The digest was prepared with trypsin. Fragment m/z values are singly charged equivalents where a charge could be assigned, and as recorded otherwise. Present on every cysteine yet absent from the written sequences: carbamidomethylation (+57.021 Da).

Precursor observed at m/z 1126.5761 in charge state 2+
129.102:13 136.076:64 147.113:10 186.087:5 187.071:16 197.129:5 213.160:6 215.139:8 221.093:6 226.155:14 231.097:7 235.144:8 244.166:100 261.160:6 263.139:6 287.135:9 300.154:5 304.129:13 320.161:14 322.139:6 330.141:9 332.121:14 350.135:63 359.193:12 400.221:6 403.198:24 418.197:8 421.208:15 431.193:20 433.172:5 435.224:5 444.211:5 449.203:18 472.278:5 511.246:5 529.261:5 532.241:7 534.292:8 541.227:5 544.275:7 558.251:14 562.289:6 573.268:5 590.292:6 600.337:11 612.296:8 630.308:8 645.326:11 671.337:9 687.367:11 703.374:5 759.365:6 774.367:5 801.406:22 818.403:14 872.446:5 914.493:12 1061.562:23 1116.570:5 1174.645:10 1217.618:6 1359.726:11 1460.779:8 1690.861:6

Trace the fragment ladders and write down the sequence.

The precursor appears at m/z 1126.5761 with charge 2+; its neutral mass is 2251.138 Da.

y series, C-terminal end first, starting from the mass of water plus a proton (19.018):
y1 147.113: +128.095 = K
y2 244.166: +97.053 = P
y3 359.193: +115.027 = D
y4 472.278: +113.085 = L/I
y 600.337: +128.059 = maybe Q, or A + G; order not shown
y 687.367: +87.030 = S
y 801.406: +114.039 = N
y 914.493: +113.087 = L/I
y 1061.562: +147.069 = F
y 1174.645: +113.083 = L/I
y 1359.726: +185.081 = maybe A + N, or G + Q; order not shown
y 1460.779: +101.053 = T
y 1690.861: +230.082 = maybe E + T; order not shown
How far from the last y ion to MH+? 561.28 = an open gap

From a start of one proton (1.007), the b ions read from the N-terminal end:
b 187.071: +186.064 = maybe W, or A + D, or E + G; order not shown
b 350.135: +163.064 = Y
b 449.203: +99.068 = V
b 562.289: +113.086 = L/I

From these steps alone: [gap 186.064]YVL[gap 230.082]T[gap 185.081]LFLNS[gap 128.059]LDPK. L is written for L/I.

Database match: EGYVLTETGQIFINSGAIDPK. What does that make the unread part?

186.064 Da is EG, whose residues add up to 186.064.
230.082 Da is TE, whose residues add up to 230.090.
185.081 Da is GQ, whose residues add up to 185.080.
128.059 Da is GA, whose residues add up to 128.059.
Peptide mass: 2251.137 Da (calculated).

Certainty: 0.99
Interpreted peaks: [(129.102, "y1-H2O"), (136.076, "Imm-Y"), (147.113, "y1"), (186.087, "int GQ"), (187.071, "b2"), (197.129, "int LT-H2O"), (213.160, "int VL"), (215.139, "int LT"), (221.093, "int GY"), (226.155, "y2-H2O"), (231.097, "int TE"), (235.144, "int YV-CO"), (244.166, "y2"), (261.160, "int IF"), (263.139, "int YV"), (287.135, "int TGQ"), (300.154, "int AID"), (320.161, "int GYV"), (322.139, "a3"), (330.141, "int NSGA"), (332.121, "b3-H2O"), (350.135, "b3"), (359.193, "y3"), (400.221, "int TGQI"), (421.208, "a4"), (431.193, "b4-H2O"), (449.203, "b4"), (472.278, "y4"), (534.292, "a5"), (544.275, "b5-H2O"), (562.289, "b5"), (600.337, "y6"), (645.326, "b6-H2O"), (687.367, "y7"), (774.367, "b7-H2O"), (801.406, "y8"), (914.493, "y9"), (1061.562, "y10"), (1174.645, "y11"), (1359.726, "y13"), (1460.779, "y14"), (1690.861, "y16")]